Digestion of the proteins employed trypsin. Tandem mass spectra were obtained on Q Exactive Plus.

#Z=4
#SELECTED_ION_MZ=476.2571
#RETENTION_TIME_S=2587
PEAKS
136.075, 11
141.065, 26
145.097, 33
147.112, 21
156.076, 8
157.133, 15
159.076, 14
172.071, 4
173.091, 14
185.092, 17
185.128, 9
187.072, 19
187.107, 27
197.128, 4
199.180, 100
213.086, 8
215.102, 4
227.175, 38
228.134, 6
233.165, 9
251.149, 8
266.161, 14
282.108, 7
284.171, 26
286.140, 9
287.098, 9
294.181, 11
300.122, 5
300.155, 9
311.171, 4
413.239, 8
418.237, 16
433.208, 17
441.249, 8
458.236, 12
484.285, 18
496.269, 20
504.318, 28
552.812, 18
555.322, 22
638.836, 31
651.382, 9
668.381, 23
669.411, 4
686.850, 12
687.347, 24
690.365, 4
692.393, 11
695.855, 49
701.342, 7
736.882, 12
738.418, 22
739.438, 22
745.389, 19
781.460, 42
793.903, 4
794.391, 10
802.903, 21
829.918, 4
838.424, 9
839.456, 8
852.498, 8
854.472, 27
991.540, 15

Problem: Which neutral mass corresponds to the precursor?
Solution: Using (m/z − 1.00728) × 4, the mass is 1900.999 Da.

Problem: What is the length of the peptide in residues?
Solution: Its length is 18 residues.

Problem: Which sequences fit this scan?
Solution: LLADVNGDLHDALASLHK
Assignment confidence: 99%
Not ruled out: none close

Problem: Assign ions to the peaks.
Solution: internal AS-H2O at 141.065; y1 at 147.112; internal LA-CO at 157.133; internal AS at 159.076; internal NG at 172.071; internal LA at 185.128; internal AD at 187.072; internal DV-CO at 187.107; a2 at 199.180; internal DV at 215.102; b2 at 227.175; internal LH at 251.149; y2-H2O at 266.161; y2 at 284.171; internal ADV at 286.140; internal NGD at 287.098; internal LAD at 300.155; b4 at 413.239; y4 at 484.285; y9++ at 496.269; y10++ at 552.812; y5 at 555.322; y12++ at 638.836; y6-NH3 at 651.382; y13-H2O++ at 686.850; y13-NH3++ at 687.347; y13++ at 695.855; y14-NH3++ at 736.882; y7 at 739.438; y14++ at 745.389; y15-H2O++ at 793.903; y15-NH3++ at 794.391; y15++ at 802.903; y16++ at 838.424; y8 at 854.472; y9 at 991.540

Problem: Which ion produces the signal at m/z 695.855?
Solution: You are looking at y13++ at m/z 695.855, which corresponds to the last 13 residues (NGDLHDALASLHK), charge 2+.